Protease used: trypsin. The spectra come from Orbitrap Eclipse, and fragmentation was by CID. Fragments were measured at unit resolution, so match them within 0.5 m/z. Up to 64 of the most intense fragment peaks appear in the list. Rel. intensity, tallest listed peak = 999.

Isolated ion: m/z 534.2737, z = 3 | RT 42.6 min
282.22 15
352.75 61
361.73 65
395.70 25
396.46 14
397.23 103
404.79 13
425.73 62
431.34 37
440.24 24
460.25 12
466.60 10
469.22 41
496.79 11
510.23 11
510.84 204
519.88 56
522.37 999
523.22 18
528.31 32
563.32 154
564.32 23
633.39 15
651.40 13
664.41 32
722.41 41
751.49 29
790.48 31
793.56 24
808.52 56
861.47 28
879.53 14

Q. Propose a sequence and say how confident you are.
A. {"(tmtpro)-VC(cam)SAAGSTPYQR": "99%"}

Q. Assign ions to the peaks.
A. 563.32 -> y4; 664.41 -> y5; 751.49 -> y6; 808.52 -> y7; 879.53 -> y8; 440.24 -> y8++; 651.40 -> b3; 722.41 -> b4; 793.56 -> b5; 397.23 -> b5++; 425.73 -> b6++; 469.22 -> b7++; 790.48 -> y7-H2O; 861.47 -> y8-H2O; 431.34 -> y8-H2O++

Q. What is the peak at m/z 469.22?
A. m/z 469.22 is due to b7++, that is, the first 7 residues (VCSAAGS), charge 2+.

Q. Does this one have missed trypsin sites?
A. There are none.

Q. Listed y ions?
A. y4, y5, y6, y7 and y8.

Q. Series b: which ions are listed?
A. b3, b4, b5, b6 and b7.